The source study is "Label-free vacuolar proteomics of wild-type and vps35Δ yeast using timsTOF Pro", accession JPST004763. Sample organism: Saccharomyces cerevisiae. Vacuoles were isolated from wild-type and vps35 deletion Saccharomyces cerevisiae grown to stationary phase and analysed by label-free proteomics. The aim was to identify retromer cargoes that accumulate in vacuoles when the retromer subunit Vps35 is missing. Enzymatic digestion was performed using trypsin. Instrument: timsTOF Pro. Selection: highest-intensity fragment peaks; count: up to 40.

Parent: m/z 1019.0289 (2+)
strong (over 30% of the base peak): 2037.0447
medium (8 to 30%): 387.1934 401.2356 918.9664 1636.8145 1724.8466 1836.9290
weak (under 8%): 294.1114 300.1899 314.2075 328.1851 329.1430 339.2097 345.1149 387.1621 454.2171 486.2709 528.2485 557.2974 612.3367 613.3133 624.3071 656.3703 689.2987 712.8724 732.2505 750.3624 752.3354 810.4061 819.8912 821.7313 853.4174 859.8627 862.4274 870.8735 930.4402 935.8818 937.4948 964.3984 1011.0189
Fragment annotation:
y3 +PDR	387.1934
y4 +V	486.2709
y5 +A	557.2974
y6 +V	656.3703
y13++	712.8724
y15 +PD	1636.8145
y16++ +S	862.4274
y17 +I	1836.9290
y17++	918.9664
b3 +TVI	314.2075
b4 +S	401.2356
b6 +PD	613.3133
b9 +PNL	937.4948
y15-NH3++	810.4061
y16-H2O++	853.4174
p	2037.0447
int(VIS)	300.1899
Interpretation: TVISPDPNLSIDEVAVPDR 0.99
Modifications: none; Precursor error: +0.3 ppm; Cleavages seen: 9 of 18; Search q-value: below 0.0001; Protein's organism: Saccharomyces cerevisiae; Precursor neutral mass: 2036.043 Da; Order not shown by the fragments: T1-V2, P5-D6, P7-L9, S10-E13, P17-R19